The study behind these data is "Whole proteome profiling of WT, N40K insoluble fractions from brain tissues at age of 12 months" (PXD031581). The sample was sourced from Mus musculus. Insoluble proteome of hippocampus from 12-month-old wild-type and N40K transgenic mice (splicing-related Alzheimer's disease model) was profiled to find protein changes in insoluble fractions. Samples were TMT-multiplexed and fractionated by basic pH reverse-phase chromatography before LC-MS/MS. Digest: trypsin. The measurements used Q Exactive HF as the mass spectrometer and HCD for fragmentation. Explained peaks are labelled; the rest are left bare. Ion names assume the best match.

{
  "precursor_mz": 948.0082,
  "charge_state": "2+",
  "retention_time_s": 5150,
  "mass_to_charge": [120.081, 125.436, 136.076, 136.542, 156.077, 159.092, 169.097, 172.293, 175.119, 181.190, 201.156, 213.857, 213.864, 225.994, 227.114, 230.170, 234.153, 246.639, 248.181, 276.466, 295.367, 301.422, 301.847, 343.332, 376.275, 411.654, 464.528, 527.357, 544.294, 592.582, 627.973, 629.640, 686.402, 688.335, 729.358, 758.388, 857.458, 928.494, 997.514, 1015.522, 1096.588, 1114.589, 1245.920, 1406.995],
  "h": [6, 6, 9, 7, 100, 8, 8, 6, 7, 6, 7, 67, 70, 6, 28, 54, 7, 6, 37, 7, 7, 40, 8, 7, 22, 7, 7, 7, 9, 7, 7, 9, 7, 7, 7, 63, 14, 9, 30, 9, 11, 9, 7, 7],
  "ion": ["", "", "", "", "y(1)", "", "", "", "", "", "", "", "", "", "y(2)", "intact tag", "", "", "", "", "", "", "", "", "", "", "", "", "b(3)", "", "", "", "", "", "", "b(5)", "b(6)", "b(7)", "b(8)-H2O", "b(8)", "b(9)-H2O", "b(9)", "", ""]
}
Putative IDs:
- [TMT6plex]-EGQVDVASVLLEAGAAH (99%)
Modified residues: a TMT 6/10/11-plex tag on the N-terminus
Elemental formula: C79[13C]4H136N21[15N]O28
Bonds covered: 8 of 16
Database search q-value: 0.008
Measured neutral mass: 1894.002 Da
Order not shown by the fragments: E1-Q3, V4-D5, L10-A15